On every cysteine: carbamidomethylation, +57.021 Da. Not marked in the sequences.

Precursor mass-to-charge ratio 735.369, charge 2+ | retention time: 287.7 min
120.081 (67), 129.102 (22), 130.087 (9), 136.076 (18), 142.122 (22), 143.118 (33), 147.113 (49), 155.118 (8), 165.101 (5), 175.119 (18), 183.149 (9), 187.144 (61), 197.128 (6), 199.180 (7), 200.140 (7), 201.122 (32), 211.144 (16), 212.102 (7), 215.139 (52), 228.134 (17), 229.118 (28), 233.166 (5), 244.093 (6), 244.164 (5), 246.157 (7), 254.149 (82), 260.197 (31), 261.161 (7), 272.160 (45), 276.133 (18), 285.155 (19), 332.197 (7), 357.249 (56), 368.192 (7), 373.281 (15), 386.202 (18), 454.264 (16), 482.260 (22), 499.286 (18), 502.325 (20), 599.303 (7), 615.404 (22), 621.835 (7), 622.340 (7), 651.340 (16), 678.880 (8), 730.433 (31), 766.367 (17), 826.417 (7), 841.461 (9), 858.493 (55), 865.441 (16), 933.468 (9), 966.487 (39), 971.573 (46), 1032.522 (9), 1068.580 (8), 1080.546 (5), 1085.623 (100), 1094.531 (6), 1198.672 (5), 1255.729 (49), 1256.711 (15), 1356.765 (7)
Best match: DLFQTVDLYEAR
Confidence: 99%
Runners-up: n/a
Modified residues: none; Bonds covered: 8 of 11; Protein: Calponin-homology (CH) domain-containing protein (TRIADDRAFT_57010, B3RX63); Protein positions: 96-107; Observed mass: 1468.723 Da; Residues the ladder does not order: D1-L2, L8-E10
Assignments: 120.081 imm F, 136.076 imm Y, 175.119 y1, 201.122 a2, 229.118 b2, 246.157 y2, 651.340 y5, 766.367 y6, 865.441 y7, 966.487 y8, 1094.531 y9
Apparently also in the isolation window: ITGINLQDIEIIK/2 at m/z 735.43, with 147.113 y1, 215.139 b2, 260.197 y2, 272.160 b3, 373.281 y3, 499.286 b5, 502.325 y4, 615.404 y5, 730.433 y6, 858.493 y7, 971.573 y8, 1085.623 y9, 1255.729 y11, 1356.765 y12

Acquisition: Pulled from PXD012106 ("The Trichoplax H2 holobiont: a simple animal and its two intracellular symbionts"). Origin (species): Trichoplax sp. H2. The sample: material: whole animals. The protein sample was treated with trypsin for digestion. Setup: Q Exactive, HCD.